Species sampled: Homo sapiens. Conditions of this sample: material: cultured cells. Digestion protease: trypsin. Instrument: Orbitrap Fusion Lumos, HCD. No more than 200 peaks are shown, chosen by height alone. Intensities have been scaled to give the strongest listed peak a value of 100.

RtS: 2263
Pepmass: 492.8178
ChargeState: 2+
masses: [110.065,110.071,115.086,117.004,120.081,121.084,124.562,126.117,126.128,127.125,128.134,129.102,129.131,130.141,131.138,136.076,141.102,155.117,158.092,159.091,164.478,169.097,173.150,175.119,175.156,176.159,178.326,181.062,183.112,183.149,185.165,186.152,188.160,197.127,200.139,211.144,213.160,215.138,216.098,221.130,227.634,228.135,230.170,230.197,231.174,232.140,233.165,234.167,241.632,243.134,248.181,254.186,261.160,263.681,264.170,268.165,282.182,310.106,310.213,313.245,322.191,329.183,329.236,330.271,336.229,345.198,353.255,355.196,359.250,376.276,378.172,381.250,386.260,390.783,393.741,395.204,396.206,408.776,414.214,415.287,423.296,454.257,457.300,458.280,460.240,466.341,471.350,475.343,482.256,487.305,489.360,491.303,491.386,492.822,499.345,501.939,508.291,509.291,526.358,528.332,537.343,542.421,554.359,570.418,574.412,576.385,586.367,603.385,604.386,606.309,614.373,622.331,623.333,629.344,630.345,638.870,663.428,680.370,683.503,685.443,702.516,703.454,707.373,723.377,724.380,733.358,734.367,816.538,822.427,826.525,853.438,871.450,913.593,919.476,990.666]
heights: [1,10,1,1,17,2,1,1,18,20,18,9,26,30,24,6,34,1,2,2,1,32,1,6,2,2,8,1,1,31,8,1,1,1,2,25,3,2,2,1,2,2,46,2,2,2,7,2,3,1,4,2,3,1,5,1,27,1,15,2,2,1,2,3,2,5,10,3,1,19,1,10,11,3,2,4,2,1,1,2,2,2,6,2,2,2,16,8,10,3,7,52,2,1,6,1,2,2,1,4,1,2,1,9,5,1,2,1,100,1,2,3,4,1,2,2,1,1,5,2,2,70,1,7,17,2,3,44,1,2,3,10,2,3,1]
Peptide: APLVLK(+229.16)D
Probability: 75%
Identified fragments: 604.386 (y3), 703.454 (y4), 816.538 (y5), 408.776 (y5^2+), 913.593 (y6), 457.300 (y6^2+), 169.097 (b2), 282.182 (b3), 381.250 (b4), 685.443 (y4-H2O), 264.170 (b3-H2O), 141.102 (a2), 254.186 (a3), 353.255 (a4), 492.822 (precursor^2+), 183.149 (int(PL-CO)), 185.165 (int(LV-CO)), 211.144 (int(PL)), 213.160 (int(LV)), 310.213 (int(PLV)), 423.296 (int(PLVL)), 471.350 (int(LK(+229.16))), 570.418 (int(VLK(+229.16))), 683.503 (int(LVLK(+229.16))), 230.170 (tag ion), 126.117 (reporter ion), 126.128 (reporter ion), 127.125 (reporter ion), 128.134 (reporter ion), 129.131 (reporter ion), 130.141 (reporter ion), 131.138 (reporter ion), 231.174 (tag ion 13C)